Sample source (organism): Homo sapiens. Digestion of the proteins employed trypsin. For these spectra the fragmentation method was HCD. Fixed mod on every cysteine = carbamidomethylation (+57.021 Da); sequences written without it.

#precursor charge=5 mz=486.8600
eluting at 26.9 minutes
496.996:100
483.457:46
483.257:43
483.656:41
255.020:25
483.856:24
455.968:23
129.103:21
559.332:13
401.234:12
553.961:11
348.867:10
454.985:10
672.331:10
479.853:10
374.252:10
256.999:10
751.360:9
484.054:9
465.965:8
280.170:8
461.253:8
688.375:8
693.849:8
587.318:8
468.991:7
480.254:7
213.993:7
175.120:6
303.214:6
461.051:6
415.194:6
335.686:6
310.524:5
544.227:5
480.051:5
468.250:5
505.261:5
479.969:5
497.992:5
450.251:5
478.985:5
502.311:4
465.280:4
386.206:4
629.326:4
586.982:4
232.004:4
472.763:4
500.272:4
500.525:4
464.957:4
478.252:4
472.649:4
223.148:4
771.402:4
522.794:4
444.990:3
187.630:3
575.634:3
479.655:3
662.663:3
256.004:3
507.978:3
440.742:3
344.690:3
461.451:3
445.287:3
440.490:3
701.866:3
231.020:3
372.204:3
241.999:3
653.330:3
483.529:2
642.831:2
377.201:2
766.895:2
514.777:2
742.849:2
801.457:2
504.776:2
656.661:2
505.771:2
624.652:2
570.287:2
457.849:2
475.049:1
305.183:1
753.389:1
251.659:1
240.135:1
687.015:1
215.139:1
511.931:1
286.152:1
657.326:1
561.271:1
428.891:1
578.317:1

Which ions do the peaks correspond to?
y1 = 175.120 | y2 = 303.214 | y3 = 374.252 | y3(2+) = 187.630 | y4 = 445.287 | y4(2+) = 223.148 | y5 = 502.311 | y5(2+) = 251.659 | y6 = 559.332 | y6(2+) = 280.170 | y7 = 688.375 | y7(2+) = 344.690 | y8 = 801.457 | y8(2+) = 401.234 | y9(2+) = 465.280 | y9(3+) = 310.524 | y10(2+) = 522.794 | y10(3+) = 348.867 | y11(2+) = 587.318 | y13(2+) = 701.866 | y13(3+) = 468.250 | y15(3+) = 553.961 | y16(3+) = 586.982 | y20(5+) = 461.051 | b2 = 286.152 | b3 = 415.194 | b5 = 672.331 | b6 = 771.402 | b6(2+) = 386.206 | b7(2+) = 450.251 | b8(2+) = 514.777 | b9(3+) = 377.201 | b10(2+) = 629.326 | b11(2+) = 693.849 | b12(2+) = 751.360 | b15(3+) = 624.652 | b17(3+) = 662.663 | y7-H2O(2+) = 335.686 | y11-H2O(2+) = 578.317 | y12-NH3(2+) = 642.831 | b6-H2O = 753.389 | b8-H2O(2+) = 505.771 | b12-NH3(2+) = 742.849 | precursor-H2O(5+) = 483.257 | precursor-NH3(5+) = 483.457 | y20(5+) M+1 = 461.253 | y20(5+) M+2 = 461.451 | precursor-NH3(5+) M+1 = 483.656 | precursor-NH3(5+) M+2 = 483.856 | precursor-NH3(5+) M+3 = 484.054

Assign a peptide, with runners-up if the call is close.
EREEKVKETQEDKLEGGAAKR (0.99)